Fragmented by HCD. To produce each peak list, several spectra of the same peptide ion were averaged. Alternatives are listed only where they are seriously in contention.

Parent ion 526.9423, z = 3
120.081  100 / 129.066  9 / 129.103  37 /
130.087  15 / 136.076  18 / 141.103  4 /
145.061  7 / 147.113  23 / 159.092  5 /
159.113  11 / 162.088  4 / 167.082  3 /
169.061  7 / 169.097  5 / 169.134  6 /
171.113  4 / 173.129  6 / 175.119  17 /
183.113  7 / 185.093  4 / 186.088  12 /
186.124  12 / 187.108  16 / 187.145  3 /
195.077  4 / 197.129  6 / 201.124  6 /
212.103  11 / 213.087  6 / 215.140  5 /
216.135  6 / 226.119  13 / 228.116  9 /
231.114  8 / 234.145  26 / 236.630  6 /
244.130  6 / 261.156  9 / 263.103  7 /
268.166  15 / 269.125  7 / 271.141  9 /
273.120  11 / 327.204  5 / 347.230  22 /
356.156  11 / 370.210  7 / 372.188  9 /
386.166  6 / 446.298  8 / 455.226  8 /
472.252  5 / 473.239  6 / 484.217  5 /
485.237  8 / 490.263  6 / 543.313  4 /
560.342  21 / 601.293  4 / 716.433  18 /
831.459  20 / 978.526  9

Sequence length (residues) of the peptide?
The peptide has 15 residues.

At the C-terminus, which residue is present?
K = lysine.

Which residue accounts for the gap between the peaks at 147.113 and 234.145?
The peaks are 87.032 apart, matching serine (S) with residue mass 87.032.

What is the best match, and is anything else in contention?
VSGQTQFN(+0.98)GVNVLSK - 99%

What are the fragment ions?
120.081: imm(F), 129.103: y1-H2O, 130.087: y1-NH3, 145.061: internal-SG, 147.113: y1, 159.113: a2, 169.097: b2-H2O, 173.129: internal-LS-CO, 183.113: internal-LS-H2O, 186.088: internal-GQ, 187.108: b2, 201.124: internal-LS, 215.140: y4-NH3^2, 216.135: a3, 226.119: b3-H2O, 234.145: y2, 244.130: b3, 263.103: internal-FN(+0.98), 271.141: internal-GVN, 273.120: internal-SGQ, 327.204: internal-NVL, 347.230: y3, 370.210: internal-GVNV, 372.188: b4, 386.166: internal-N(+0.98)GVN, 446.298: y4, 455.226: b5-H2O, 473.239: b5, 543.313: y5-NH3, 560.342: y5, 601.293: b6, 716.433: y7, 831.459: y8, 978.526: y9